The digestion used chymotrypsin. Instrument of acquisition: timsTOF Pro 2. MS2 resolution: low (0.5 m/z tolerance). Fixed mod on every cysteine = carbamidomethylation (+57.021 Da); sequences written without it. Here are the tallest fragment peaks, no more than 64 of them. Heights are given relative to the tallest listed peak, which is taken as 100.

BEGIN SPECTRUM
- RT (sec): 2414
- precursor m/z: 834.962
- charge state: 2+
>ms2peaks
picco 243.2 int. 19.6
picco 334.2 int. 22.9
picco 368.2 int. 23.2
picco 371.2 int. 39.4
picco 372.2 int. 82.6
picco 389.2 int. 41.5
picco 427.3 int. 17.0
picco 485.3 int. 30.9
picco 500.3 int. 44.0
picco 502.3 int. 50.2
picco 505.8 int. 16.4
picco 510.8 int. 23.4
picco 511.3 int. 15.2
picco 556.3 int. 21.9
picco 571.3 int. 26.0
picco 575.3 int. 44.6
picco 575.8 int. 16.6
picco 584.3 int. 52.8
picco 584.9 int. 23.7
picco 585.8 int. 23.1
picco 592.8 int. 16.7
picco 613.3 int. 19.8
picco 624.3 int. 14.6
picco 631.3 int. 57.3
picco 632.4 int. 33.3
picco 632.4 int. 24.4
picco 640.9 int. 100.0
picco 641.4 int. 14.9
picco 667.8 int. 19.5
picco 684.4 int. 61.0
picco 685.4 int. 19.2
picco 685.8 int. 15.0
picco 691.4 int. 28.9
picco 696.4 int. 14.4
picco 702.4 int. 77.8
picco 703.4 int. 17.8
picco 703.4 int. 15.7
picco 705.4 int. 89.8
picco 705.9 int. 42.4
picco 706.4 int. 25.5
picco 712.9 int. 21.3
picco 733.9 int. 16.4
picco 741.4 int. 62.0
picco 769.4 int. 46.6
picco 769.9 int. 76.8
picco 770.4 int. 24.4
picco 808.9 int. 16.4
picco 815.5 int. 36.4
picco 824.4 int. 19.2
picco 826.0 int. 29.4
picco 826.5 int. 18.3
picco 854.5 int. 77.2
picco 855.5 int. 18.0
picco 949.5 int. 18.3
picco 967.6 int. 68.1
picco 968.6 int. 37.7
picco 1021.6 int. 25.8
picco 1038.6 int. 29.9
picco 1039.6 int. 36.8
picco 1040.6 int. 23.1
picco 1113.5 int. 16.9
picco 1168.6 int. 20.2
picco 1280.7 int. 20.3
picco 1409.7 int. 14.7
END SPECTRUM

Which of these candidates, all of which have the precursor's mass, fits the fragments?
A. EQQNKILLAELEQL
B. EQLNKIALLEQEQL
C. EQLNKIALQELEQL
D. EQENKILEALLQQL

A - EQQNKILLAELEQL. Matches among the b and y ions: 20 for A, 12 for B, 16 for C and 11 for D.

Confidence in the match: secure
Fragment matches: 389.2 = y3, 502.3 = y4, 631.3 = y5, 702.4 = y6, 815.5 = y7, 500.3 = b4, 741.4 = b6, 854.5 = b7, 967.6 = b8, 1038.6 = b9, 584.3 = b10(2+), 1280.7 = b11, 640.9 = b11(2+), 1409.7 = b12, 705.4 = b12(2+), 769.4 = b13(2+), 243.2 = y2-NH3, 372.2 = y3-NH3, 485.3 = y4-NH3, 613.3 = y5-H2O, 684.4 = y6-H2O, 368.2 = b3-H2O, 949.5 = b8-H2O, 1021.6 = b9-NH3, 826.0 = precursor-H2O(2+), 703.4 = y6 M+1, 855.5 = b7 M+1, 968.6 = b8 M+1